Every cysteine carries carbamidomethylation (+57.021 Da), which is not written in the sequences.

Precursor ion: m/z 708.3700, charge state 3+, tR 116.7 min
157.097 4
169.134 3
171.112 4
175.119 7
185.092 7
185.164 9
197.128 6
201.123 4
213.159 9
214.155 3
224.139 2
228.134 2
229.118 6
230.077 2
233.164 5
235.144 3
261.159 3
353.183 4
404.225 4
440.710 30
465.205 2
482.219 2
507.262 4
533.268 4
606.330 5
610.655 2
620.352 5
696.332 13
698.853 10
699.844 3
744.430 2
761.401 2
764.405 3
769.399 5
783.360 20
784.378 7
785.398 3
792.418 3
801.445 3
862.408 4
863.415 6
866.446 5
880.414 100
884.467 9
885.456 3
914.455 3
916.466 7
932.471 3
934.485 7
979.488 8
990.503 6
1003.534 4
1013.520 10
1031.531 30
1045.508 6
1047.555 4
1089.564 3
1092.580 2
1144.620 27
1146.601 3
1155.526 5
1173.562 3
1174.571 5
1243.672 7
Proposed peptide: VAQIAHYTFIVPSYETQR, very high
Chemical formula: C98H147N25O28
Mass error: +1.6 ppm
Share of listed intensity explained: 70%
Bond coverage: 11 of 17
Residues the ladder does not order: V1-A2, Q3-H6, Y7-T8, T16-Q17
Peak identities: y7 (880.414); b9 (1031.531); y7(2+) (440.710); b10 (1144.620); y6 (783.360); y5 (696.332); b9-H2O (1013.520); IV internal (213.159); IV-CO internal (185.164); b8 (884.467); y8 (979.488); PS internal (185.092); y1 (175.119); b11 (1243.672); VP internal (197.128); FI-CO internal (233.164); b8-H2O (866.446); b6 (620.352); y3 (404.225); b2 (171.112); b9-H2O(2+) (507.262); y7-H2O (862.408); PS-CO internal (157.097); a9 (1003.534); y4 (533.268); FI internal (261.159); VP-CO internal (169.134); y9 (1092.580)

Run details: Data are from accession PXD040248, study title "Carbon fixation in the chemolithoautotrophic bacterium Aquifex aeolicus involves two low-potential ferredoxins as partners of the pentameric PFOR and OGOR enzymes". Sample source (organism): Aquifex aeolicus. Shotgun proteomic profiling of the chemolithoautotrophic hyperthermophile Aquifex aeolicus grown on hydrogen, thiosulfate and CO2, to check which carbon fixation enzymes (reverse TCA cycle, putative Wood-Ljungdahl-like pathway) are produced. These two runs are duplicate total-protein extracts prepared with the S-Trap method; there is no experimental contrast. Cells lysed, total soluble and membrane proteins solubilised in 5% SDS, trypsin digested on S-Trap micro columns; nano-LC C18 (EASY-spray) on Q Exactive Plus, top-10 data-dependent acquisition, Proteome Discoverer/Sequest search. Sample conditions: strain: VF5; material: cells; medium: SME mineral medium with thiosulfate under H2/CO2; time: late exponential phase; extract: total protein extract (5% SDS), S-Trap digestion. The peptides come from proteins digested with trypsin. Spectra were acquired by HCD fragmentation.